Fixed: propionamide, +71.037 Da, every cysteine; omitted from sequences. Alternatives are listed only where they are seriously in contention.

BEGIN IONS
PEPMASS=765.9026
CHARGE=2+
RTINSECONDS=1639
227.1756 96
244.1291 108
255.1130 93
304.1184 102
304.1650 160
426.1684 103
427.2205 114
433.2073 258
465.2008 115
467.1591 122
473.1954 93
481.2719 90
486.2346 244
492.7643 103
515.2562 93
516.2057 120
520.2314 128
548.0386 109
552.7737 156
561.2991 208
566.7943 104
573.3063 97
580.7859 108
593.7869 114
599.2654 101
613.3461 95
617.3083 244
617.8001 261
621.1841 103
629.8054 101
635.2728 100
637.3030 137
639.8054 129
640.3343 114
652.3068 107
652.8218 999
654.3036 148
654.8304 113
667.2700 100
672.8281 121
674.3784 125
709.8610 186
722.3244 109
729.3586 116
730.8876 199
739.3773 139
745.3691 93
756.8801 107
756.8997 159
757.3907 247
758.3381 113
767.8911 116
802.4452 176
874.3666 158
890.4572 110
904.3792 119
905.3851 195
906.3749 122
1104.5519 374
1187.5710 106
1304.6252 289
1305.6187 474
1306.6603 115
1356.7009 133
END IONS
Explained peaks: 304.1650 (y2+ +ER) | 433.2073 (y3+ +E) | 561.2991 (y4+ +K) | 674.3784 (y5+ +L) | 802.4452 (y6+ +Q) | 1104.5519 (y8+ +CQ) | 552.7737 (y8++) | 617.3083 (y9++ +E) | 1304.6252 (y10+ +A) | 652.8218 (y10++) | 227.1756 (b2+ +LI) | 729.3586 (b6+) | 1356.7009 (b11+) | 756.8997 (precursor-H2O++) | 757.3907 (precursor-NH3++)
Matches:
1. LIAECQQLKEER 99%
Mods: only the fixed ones
Formula: C64H111N19O22S
Theoretical neutral mass: 1529.7872 Da
Precursor mass error: +2.3 ppm
Bond coverage: 9 of 11
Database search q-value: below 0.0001
From protein: Serine/threonine-protein kinase SIK3 (SIK3, Q9Y2K2)
Position in protein: 329-340
Residues the ladder does not order: C5-Q6

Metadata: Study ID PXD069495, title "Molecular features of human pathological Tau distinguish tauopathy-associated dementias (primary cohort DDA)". Species sampled: Homo sapiens. Sample conditions: material: cerebral cortex; clinical group: chronic traumatic encephalopathy; extract: sarkosyl-insoluble fraction. The digestion used trypsin. These spectra were measured on timsTOF Pro.